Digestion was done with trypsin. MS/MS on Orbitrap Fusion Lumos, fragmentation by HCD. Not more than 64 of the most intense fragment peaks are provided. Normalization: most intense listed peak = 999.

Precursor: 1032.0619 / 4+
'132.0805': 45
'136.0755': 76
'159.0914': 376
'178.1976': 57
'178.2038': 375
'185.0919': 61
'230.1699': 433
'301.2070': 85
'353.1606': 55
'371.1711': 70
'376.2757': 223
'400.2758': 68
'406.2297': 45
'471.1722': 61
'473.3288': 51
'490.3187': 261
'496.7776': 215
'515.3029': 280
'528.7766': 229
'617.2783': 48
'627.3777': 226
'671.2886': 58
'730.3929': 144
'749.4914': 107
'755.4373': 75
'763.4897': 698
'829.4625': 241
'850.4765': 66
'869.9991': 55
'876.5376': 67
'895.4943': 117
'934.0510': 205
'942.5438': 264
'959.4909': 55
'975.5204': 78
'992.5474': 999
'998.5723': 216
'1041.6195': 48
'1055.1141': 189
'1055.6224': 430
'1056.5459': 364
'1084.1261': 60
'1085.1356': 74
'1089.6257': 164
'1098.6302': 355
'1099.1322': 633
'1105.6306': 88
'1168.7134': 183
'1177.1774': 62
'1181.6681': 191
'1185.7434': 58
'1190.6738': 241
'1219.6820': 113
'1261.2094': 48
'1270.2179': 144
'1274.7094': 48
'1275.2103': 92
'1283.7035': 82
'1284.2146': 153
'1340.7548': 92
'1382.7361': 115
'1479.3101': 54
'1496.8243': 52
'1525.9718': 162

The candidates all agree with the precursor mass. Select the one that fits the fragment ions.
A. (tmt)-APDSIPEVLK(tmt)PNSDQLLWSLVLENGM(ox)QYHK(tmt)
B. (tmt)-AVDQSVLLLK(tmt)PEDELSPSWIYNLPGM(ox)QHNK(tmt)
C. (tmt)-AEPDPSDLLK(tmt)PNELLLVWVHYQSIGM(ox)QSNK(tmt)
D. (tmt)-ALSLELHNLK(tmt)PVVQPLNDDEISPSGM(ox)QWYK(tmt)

Answer: B
The b and y ions that match come to 3 for A, 24 for B, 3 for C and 3 for D.

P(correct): 99%
Assignments: 136.0755 immonium Y, 159.0914 immonium W, 185.0919 int(SP), 230.1699 whole tag, 301.2070 b1, 353.1606 int(PSW-H2O), 371.1711 int(PSW), 376.2757 y1, 400.2758 b2, 471.1722 int(PEDE), 490.3187 y2, 496.7776 y7-CH4SO²⁺, 515.3029 b3, 528.7766 y7²⁺, 627.3777 y3, 671.2886 int(PEDELS), 730.3929 b5, 755.4373 y4, 763.4897 b10²⁺, 829.4625 b6, 876.5376 b12²⁺, 895.4943 y6-CH4SO, 934.0510 b13²⁺, 942.5438 b7, 959.4909 y6, 992.5474 y7-CH4SO, 998.5723 b14²⁺, 1055.1141 b15²⁺, 1055.6224 b8, 1056.5459 y7, 1089.6257 b16-H2O²⁺, 1098.6302 b16²⁺, 1099.1322 b16²⁺ M+1, 1105.6306 y8-CH4SO, 1168.7134 b9, 1181.6681 b18-H2O²⁺, 1190.6738 b18²⁺, 1219.6820 y9-CH4SO, 1274.7094 b19-H2O²⁺, 1275.2103 b19-NH3²⁺, 1283.7035 b19²⁺, 1284.2146 b19²⁺ M+1, 1382.7361 y10-CH4SO, 1525.9718 b10